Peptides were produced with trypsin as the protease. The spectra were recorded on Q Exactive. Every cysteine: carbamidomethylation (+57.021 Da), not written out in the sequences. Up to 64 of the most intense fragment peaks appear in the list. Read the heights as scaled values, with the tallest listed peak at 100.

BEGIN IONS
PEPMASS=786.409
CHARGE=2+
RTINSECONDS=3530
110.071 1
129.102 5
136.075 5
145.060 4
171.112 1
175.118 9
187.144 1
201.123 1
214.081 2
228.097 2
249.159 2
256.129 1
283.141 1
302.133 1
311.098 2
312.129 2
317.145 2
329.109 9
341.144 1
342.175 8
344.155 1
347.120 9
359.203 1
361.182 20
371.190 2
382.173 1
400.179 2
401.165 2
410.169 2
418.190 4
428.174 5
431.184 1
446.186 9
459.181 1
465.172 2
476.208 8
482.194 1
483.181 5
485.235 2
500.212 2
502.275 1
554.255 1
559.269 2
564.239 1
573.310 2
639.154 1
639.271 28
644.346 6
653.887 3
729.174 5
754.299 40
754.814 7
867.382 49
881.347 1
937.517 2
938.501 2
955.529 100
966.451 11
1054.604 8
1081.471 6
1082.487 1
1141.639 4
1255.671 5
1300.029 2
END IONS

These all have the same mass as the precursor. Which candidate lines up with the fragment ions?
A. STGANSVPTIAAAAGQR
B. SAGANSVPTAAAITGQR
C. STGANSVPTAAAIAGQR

It's A: STGANSVPTIAAAAGQR.

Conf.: 99%
Labelled peaks: y1 = 175.118 | b3-H2O = 228.097 | b4 = 317.145 | int(TGAN) = 344.155 | b5 = 431.184 | b6-H2O = 500.212 | y5 = 502.275 | y6 = 573.310 | y7 = 644.346 | y10-H2O = 937.517 | y10-NH3 = 938.501 | y10 = 955.529 | y11 = 1054.604 | y12 = 1141.639 | y13 = 1255.671